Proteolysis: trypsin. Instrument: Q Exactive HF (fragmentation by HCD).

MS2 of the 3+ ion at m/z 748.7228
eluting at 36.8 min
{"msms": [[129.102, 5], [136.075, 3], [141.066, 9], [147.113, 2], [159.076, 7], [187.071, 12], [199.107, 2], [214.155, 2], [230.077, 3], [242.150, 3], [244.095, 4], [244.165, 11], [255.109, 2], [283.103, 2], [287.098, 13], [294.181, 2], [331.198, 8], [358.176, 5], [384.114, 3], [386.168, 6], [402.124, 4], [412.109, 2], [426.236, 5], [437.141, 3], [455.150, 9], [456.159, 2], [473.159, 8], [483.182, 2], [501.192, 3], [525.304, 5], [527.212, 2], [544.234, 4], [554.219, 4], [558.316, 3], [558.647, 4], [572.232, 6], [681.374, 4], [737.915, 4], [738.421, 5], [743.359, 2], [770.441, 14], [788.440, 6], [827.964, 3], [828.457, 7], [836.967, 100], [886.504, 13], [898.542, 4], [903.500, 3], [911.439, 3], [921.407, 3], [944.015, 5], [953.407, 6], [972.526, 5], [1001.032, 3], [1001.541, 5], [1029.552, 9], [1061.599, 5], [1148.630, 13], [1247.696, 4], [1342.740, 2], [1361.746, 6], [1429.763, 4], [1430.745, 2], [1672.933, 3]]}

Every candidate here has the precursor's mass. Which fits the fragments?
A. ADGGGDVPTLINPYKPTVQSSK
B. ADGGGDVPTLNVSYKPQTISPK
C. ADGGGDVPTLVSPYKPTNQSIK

The answer is B.

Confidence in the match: almost certain
Ion assignments: 129.10 is y1-H2O, 136.08 is Y immonium, 147.11 is y1, 159.08 is a2, 187.07 is b2, 199.11 is internal PT, 230.08 is internal DGG, 244.10 is b3, 244.17 is y2, 283.10 is b4-H2O, 287.10 is internal DGGG, 331.20 is y3, 426.24 is internal PTLN, 455.15 is b6-H2O, 473.16 is b6, 525.30 is internal PTLNV, 544.23 is a7, 554.22 is b7-H2O, 572.23 is b7, 681.37 is y12²⁺, 737.92 is y13²⁺, 738.42 is y13²⁺+i, 770.44 is y7, 788.44 is y14²⁺, 827.96 is y15-H2O²⁺, 828.46 is y15-NH3²⁺, 836.97 is y15²⁺, 886.50 is y16²⁺, 898.54 is y8, 944.02 is y17²⁺, 972.53 is y18²⁺, 1001.03 is y19²⁺, 1001.54 is y19²⁺+i, 1029.55 is y20²⁺, 1061.60 is y9, 1148.63 is y10, 1247.70 is y11, 1361.75 is y12, 1672.93 is y15